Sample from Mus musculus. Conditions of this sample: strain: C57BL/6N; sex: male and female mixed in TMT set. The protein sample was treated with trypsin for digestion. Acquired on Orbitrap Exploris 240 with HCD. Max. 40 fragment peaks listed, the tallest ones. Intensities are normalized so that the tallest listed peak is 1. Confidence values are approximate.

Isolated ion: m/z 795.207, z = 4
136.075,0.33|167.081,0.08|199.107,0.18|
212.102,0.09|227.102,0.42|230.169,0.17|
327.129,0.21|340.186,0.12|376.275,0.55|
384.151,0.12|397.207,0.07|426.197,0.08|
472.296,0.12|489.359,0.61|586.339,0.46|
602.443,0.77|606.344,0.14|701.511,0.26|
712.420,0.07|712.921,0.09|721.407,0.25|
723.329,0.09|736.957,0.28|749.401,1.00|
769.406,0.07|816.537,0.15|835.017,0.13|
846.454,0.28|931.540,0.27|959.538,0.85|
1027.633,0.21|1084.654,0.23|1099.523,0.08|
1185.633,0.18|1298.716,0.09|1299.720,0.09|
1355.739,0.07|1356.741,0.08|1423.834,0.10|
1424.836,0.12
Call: [TMT6plex]-TFQYQDSLPSLPVPALEESLK[TMT6plex]K[TMT6plex]
Confidence: 90%
Modified residues: a TMT 6/10/11-plex tag on the N-terminus, a TMT 6/10/11-plex tag on K21 and a TMT 6/10/11-plex tag on K22
Chemical formula: C138[13C]12H240N29[15N]3O42
Calculated monoisotopic mass: 3176.7942 Da
Matched intensity: 18%
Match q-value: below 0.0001
Protein match: Peroxisomal carnitine O-octanoyltransferase (Crot, Q9DC50)
Residues: 13-34
Protein's organism: Mus musculus
Measured neutral mass: 3176.799 Da
Peaks accounted for: 136.075 [immonium Y]; 230.169 [intact tag]; 376.275 [y1]; 606.344 [b3]; 736.957 [y9 2+]; 769.406 [b4]; 835.017 [y11 2+]; 1099.523 [b7]
Likely interfering peptide: [TMT6plex]-LENYPIPELGPNDVLLK[TMT6plex], 3+, precursor 794.79. Ions: 472.296 [b2]; 489.359 [y2]; 586.339 [b3]; 602.443 [y3]; 701.511 [y4]; 749.401 [b4]; 816.537 [y5]; 846.454 [b5]; 959.538 [b6]; 1027.633 [y7]; 1084.654 [y8]; 1185.633 [b8]; 1298.716 [b9]; 1355.739 [b10]; 1423.834 [y11]